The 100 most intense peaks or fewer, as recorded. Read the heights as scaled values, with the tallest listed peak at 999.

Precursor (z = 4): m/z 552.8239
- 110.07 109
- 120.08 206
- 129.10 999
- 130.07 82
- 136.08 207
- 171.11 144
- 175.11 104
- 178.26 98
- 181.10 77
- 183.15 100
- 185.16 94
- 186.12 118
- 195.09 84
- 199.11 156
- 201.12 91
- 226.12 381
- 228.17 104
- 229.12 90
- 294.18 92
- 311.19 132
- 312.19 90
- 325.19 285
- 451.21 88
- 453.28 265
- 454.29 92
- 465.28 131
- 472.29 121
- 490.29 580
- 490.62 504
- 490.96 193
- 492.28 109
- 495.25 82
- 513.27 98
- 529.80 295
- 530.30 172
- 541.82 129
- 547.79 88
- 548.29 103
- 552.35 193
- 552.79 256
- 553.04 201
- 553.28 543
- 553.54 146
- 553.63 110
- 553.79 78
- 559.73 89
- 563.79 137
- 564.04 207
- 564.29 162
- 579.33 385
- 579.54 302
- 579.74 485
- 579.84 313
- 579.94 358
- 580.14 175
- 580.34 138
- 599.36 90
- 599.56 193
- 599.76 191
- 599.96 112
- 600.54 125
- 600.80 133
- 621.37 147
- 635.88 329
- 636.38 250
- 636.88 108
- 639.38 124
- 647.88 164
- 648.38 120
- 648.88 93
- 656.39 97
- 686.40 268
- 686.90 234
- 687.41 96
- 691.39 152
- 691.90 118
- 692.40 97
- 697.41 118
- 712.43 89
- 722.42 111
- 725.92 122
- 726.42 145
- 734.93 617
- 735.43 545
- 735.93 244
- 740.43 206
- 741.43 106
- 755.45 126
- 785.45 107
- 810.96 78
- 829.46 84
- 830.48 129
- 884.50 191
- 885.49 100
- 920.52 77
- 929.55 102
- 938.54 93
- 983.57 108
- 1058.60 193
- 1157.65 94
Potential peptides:
#1 KVPQVSTPTLVEVSRNLGKVG, probability 0.99
Theoretical neutral mass: 2207.2638 Da; Backbone bonds with an ion: 12 of 20; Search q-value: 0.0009; Species: Homo sapiens; Observed mass: 2207.266 Da; Residues whose order the peaks leave open: K1-V2, P3-Q4, V5-S6, S14-R15, N16-K19, V20-G21
Identified fragments:
734.93  y14 2+
490.29  y14 3+
735.43  y14 2+ M+1
490.62  y14 3+ M+1
579.33  y11 2+
635.88  y12 2+
579.84  y11 2+ M+1
529.80  y10 2+
325.19  internal VPQ
686.40  y13 2+
453.28  b4
636.38  y12 2+ M+1
735.93  y14 2+ M+2
686.90  y13 2+ M+1
740.43  b7
1058.60  y10
490.96  y14 3+ M+2
530.30  y10 2+ M+1
621.37  b6-H2O
726.42  y7-NH3
580.34  y11 2+ M+2
311.19  b6-H2O 2+
465.28  y9 2+
830.48  y8
639.38  b6
725.92  y14-H2O 2+
722.42  b7-H2O
636.88  y12 2+ M+2
785.45  y15 2+
741.43  b7 M+1
175.11  y2
228.17  b2
929.55  y9
513.27  internal PQVST
687.41  y13 2+ M+2
1157.65  y11
938.54  b9
294.18  y6 2+
454.29  b4 M+1
312.19  internal PTL
712.43  a7
920.52  b9-H2O

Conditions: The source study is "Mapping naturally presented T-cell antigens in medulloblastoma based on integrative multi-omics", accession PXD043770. The material is from Homo sapiens. Conditions of this sample: material: brain tumor tissue; clinical group: medulloblastoma; extract: HLA class II immunoprecipitation (Tü39 and L243). Measurement was carried out with no protease digestion. These are HCD spectra acquired on Orbitrap Fusion Lumos.